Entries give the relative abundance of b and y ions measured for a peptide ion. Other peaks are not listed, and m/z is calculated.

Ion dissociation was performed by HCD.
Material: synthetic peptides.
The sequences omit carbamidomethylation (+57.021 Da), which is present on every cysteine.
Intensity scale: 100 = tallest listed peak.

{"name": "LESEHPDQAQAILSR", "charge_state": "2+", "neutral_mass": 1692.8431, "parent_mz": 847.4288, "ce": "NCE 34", "ions": [[175.119, 13, "y1"], [243.134, 5, "b2"], [262.151, 2, "y2"], [330.166, 2, "b3"], [375.235, 4, "y3"], [459.209, 3, "b4"], [488.319, 2, "y4"], [549.799, 6, "y10 2+"], [559.356, 3, "y5"], [596.267, 15, "b5"], [618.328, 9, "y11 2+"], [687.415, 3, "y6"], [726.365, 7, "y13 2+"], [758.452, 5, "y7"], [790.887, 2, "y14 2+"], [808.347, 2, "b7"], [886.510, 16, "y8"], [1001.537, 7, "y9"], [1098.590, 100, "y10"], [1206.539, 3, "b11"], [1235.649, 5, "y11"], [1319.623, 3, "b12"], [1451.724, 2, "y13"]]}

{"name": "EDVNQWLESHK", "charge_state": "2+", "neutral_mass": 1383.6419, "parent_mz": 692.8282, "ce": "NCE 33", "ions": [[147.113, 100, "y1"], [245.077, 70, "b2"], [284.172, 21, "y2"], [371.204, 41, "y3"], [500.246, 24, "y4"], [521.259, 12, "y8 2+"], [613.330, 55, "y5"], [799.410, 65, "y6"], [927.468, 19, "y7"], [1041.511, 84, "y8"], [1140.580, 14, "y9"]]}

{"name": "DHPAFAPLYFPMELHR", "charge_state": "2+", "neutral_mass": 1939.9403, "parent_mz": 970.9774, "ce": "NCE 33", "ions": [[175.119, 19, "y1"], [253.093, 100, "b2"], [312.178, 4, "y2"], [350.146, 11, "b3"], [421.183, 22, "b4"], [425.262, 8, "y3"], [554.305, 2, "y4"], [568.251, 17, "b5"], [639.289, 15, "b6"], [651.837, 2, "y10 2+"], [782.398, 20, "y6"], [929.466, 15, "y7"], [1092.530, 14, "y8"], [1205.614, 5, "y9"], [1302.666, 97, "y10"], [1373.703, 27, "y11"], [1520.772, 15, "y12"], [1591.809, 10, "y13"], [1688.862, 33, "y14"]]}

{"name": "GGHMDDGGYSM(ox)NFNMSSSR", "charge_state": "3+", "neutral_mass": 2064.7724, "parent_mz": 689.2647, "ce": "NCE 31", "ions": [[175.119, 16, "y1"], [252.109, 32, "b3"], [262.151, 17, "y2"], [284.131, 3, "y5 2+"], [341.153, 3, "y6 2+"], [349.183, 19, "y3"], [364.127, 1, "b8 2+"], [383.150, 8, "b4"], [414.687, 6, "y7 2+"], [436.215, 46, "y4"], [445.659, 1, "b9 2+"], [489.175, 12, "b10 2+"], [498.177, 9, "b5"], [545.226, 1, "y9 2+"], [562.692, 2, "b11 2+"], [567.255, 59, "y5"], [588.742, 2, "y10 2+"], [613.203, 5, "b6"], [619.714, 1, "b12 2+"], [670.225, 9, "b7"], [670.274, 1, "y11 2+"], [681.298, 100, "y6"], [693.248, 12, "b13 2+"], [727.246, 29, "b8"], [815.790, 1, "b15 2+"], [828.367, 25, "y7"], [890.310, 27, "b9"], [942.410, 29, "y8"], [976.372, 2, "y17 2+"], [977.342, 18, "b10"], [1089.445, 4, "y9"], [1124.377, 3, "b11"], [1176.477, 2, "y10"], [1238.420, 8, "b12"], [1396.562, 1, "y12"]]}

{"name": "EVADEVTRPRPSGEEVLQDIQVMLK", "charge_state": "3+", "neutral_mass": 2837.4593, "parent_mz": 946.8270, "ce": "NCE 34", "ions": [[147.113, 25, "y1"], [229.118, 12, "b2"], [260.197, 24, "y2"], [300.155, 2, "b3"], [391.237, 16, "y3"], [415.182, 2, "b4"], [490.306, 10, "y4"], [544.225, 3, "b5"], [577.302, 2, "b10 2+"], [618.364, 3, "y5"], [731.448, 7, "y6"], [762.376, 4, "b14 2+"], [826.897, 15, "b15 2+"], [846.475, 2, "y7"], [876.432, 23, "b16 2+"], [900.442, 3, "b8"], [932.974, 18, "b17 2+"], [970.019, 2, "y17 2+"], [974.534, 3, "y8"], [997.003, 9, "b18 2+"], [997.495, 16, "b9"], [1054.516, 100, "b19 2+"], [1111.058, 29, "b20 2+"], [1153.596, 5, "b10"], [1175.088, 43, "b21 2+"], [1212.649, 3, "y21 2+"], [1224.622, 14, "b22 2+"], [1290.142, 16, "b23 2+"], [1305.681, 2, "y23 2+"]]}

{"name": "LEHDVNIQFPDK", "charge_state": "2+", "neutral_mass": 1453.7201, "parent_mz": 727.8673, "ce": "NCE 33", "ions": [[147.113, 19, "y1"], [243.134, 5, "b2"], [262.140, 19, "y2"], [359.193, 100, "y3"], [380.193, 19, "b3"], [411.211, 2, "b7 2+"], [475.241, 1, "b8 2+"], [495.220, 24, "b4"], [506.261, 35, "y4"], [594.288, 15, "b5"], [606.804, 57, "y10 2+"], [634.320, 9, "y5"], [671.325, 4, "y11 2+"], [708.331, 27, "b6"], [747.404, 8, "y6"], [821.415, 19, "b7"], [861.446, 16, "y7"], [949.474, 16, "b8"], [960.515, 23, "y8"], [1075.542, 37, "y9"], [1096.542, 7, "b9"], [1212.601, 11, "y10"]]}

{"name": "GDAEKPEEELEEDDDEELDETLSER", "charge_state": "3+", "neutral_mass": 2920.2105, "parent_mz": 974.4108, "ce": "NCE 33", "ions": [[175.119, 43, "y1"], [244.093, 20, "b3"], [304.162, 10, "y2"], [373.135, 10, "b4"], [391.194, 37, "y3"], [501.230, 6, "b5"], [504.278, 19, "y4"], [605.325, 35, "y5"], [727.326, 14, "b7"], [734.368, 51, "y6"], [849.395, 100, "y7"], [856.368, 11, "b8"], [962.479, 68, "y8"], [985.411, 28, "b9"], [1091.521, 47, "y9"], [1098.495, 27, "b10"], [1220.564, 25, "y10"], [1227.538, 14, "b11"], [1335.591, 19, "y11"], [1450.618, 11, "y12"], [1586.634, 9, "b14"]]}

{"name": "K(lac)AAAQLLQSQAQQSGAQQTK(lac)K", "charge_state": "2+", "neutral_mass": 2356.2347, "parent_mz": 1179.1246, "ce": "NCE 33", "ions": [[272.160, 41, "b2"], [343.198, 100, "b3"], [347.229, 38, "y2"], [414.235, 39, "b4"], [448.277, 30, "y3"], [542.293, 32, "b5"], [576.335, 29, "y4"], [655.377, 40, "b6"], [704.394, 19, "y5"], [768.461, 14, "b7"], [775.431, 17, "y6"], [832.452, 40, "y7"], [919.484, 80, "y8"], [1047.543, 32, "y9"], [1175.601, 27, "y10"], [1246.639, 54, "y11"], [1374.697, 19, "y12"], [1461.729, 59, "y13"], [1589.788, 48, "y14"], [1702.872, 38, "y15"], [1815.956, 23, "y16"]]}

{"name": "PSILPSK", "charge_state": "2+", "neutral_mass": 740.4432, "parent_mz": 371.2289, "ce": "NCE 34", "ions": [[147.113, 22, "y1"], [185.092, 26, "b2"], [234.145, 27, "y2"], [298.176, 18, "b3"], [331.198, 100, "y3"], [411.260, 6, "b4"], [444.282, 17, "y4"], [557.366, 2, "y5"], [644.398, 10, "y6"]]}

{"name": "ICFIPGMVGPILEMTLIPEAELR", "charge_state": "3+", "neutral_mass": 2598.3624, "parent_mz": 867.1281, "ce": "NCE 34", "ions": [[175.119, 100, "y1"], [274.122, 22, "b2"], [288.203, 13, "y2"], [414.235, 5, "y7 2+"], [417.246, 67, "y3"], [421.190, 38, "b3"], [488.283, 13, "y4"], [534.274, 7, "b4"], [714.378, 61, "y6"], [819.389, 4, "b7"], [827.462, 40, "y7"], [918.458, 5, "b8"], [940.546, 19, "y8"], [975.479, 7, "b9"], [1041.594, 16, "y9"], [1172.634, 10, "y10"], [1301.677, 8, "y11"], [1414.761, 5, "y12"], [1681.919, 5, "y15"]]}

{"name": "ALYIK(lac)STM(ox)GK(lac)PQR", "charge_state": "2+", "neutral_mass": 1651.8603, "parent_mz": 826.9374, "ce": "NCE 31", "ions": [[175.119, 52, "y1"], [185.128, 28, "b2"], [303.178, 10, "y2"], [348.192, 89, "b3"], [400.230, 100, "y3"], [461.276, 17, "b4"], [596.803, 9, "y9 2+"], [600.346, 4, "y4"], [657.368, 31, "y5"], [661.392, 7, "b5"], [804.403, 22, "y6"], [849.472, 1, "b7"], [905.451, 21, "y7"], [992.483, 61, "y8"], [996.507, 2, "b8"], [1192.599, 32, "y9"], [1253.645, 2, "b10"], [1305.683, 8, "y10"], [1468.746, 2, "y11"]]}

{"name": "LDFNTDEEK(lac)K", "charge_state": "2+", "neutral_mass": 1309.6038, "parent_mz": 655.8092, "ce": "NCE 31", "ions": [[147.113, 62, "y1"], [229.118, 100, "b2"], [347.229, 56, "y2"], [376.187, 11, "b3"], [411.198, 3, "y6 2+"], [476.271, 14, "y3"], [490.230, 6, "b4"], [541.754, 7, "y8 2+"], [605.314, 25, "y4"], [720.341, 42, "y5"], [821.389, 73, "y6"], [835.347, 1, "b7"], [935.432, 74, "y7"], [1082.500, 67, "y8"], [1197.527, 30, "y9"]]}

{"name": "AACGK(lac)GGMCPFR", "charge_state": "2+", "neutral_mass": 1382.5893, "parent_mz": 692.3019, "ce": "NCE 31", "ions": [[143.081, 9, "b2"], [175.119, 100, "y1"], [303.112, 1, "b3"], [322.187, 2, "y2"], [360.134, 14, "b4"], [419.240, 25, "y3"], [541.250, 5, "y9 2+"], [560.250, 1, "b5"], [605.246, 1, "b11 2+"], [617.271, 3, "b6"], [674.293, 2, "b7"], [767.333, 4, "y6"], [824.354, 12, "y7"], [1081.492, 9, "y9"]]}